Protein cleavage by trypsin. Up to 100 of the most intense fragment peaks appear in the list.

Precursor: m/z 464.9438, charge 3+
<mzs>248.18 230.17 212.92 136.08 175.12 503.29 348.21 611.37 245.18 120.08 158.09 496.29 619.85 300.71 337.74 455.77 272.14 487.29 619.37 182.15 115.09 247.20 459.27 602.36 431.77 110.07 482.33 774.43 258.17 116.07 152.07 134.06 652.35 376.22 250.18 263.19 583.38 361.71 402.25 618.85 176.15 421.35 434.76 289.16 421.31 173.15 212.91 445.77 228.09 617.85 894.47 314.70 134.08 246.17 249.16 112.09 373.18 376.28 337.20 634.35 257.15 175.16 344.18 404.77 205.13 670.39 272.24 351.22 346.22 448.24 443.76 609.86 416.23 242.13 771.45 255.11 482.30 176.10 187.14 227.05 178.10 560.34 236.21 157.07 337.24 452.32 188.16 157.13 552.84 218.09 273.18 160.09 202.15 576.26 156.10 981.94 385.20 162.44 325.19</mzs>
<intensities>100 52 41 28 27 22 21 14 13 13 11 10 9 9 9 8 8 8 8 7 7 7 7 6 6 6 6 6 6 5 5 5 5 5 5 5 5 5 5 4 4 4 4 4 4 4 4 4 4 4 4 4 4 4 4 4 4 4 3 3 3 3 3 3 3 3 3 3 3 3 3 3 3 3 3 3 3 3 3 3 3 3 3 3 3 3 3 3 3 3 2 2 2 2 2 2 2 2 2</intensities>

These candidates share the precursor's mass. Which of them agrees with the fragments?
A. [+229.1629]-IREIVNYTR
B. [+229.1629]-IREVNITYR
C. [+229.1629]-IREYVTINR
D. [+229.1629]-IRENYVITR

Answer: C ([+229.1629]-IREYVTINR). Count the b and y ions that match: 6 for A, 5 for B, 12 for C and 5 for D.

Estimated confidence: 99%
Explained peaks:
- 230.17: cleaved tag
- 136.08: immonium Y
- 175.12: y1
- 503.29: y4
- 611.37: b3-NH3
- 158.09: y1-NH3
- 496.29: b6++
- 272.14: y2-NH3
- 487.29: b6-H2O++
- 459.27: p-NH3+++
- 602.36: y5
- 482.33: b2-NH3
- 774.43: b4-NH3
- 250.18: b2++
- 402.25: y3
- 289.16: y2
- 445.77: b5++
- 894.47: y7
- 314.70: b3++
- 112.09: immonium R-NH3
- 609.86: b8++
- 552.84: b7++